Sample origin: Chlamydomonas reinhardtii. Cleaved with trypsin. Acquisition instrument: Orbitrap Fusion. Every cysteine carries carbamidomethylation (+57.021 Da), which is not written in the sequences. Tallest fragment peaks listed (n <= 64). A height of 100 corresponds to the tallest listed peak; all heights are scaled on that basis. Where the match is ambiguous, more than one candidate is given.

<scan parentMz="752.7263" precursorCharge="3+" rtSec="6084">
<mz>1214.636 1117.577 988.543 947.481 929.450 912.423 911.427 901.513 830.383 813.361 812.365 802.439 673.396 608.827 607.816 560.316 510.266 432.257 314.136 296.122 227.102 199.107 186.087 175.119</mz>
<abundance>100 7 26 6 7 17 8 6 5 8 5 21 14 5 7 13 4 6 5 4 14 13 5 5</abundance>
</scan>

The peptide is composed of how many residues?
The peptide is 22 residues long.

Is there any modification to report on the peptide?
Modifications to report: none.

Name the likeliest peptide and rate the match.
{"FNTGPGAANVIPESVELQGTVR": "99%"}

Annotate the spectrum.
| m/z | ion |
|---|---|
| 175.119 | y1 |
| 186.087 | AN internal |
| 199.107 | PE-CO internal |
| 227.102 | PE internal |
| 296.122 | PES-H2O internal |
| 314.136 | PES internal |
| 432.257 | y4 |
| 510.266 | PGAANV internal |
| 560.316 | y5 |
| 607.816 | y11++ |
| 673.396 | y6 |
| 802.439 | y7 |
| 812.365 | b9-H2O |
| 813.361 | b9-NH3 |
| 830.383 | b9 |
| 901.513 | y8 |
| 911.427 | b10-H2O |
| 912.423 | b10-NH3 |
| 929.450 | b10 |
| 988.543 | y9 |
| 1117.577 | y10 |
| 1214.636 | y11 |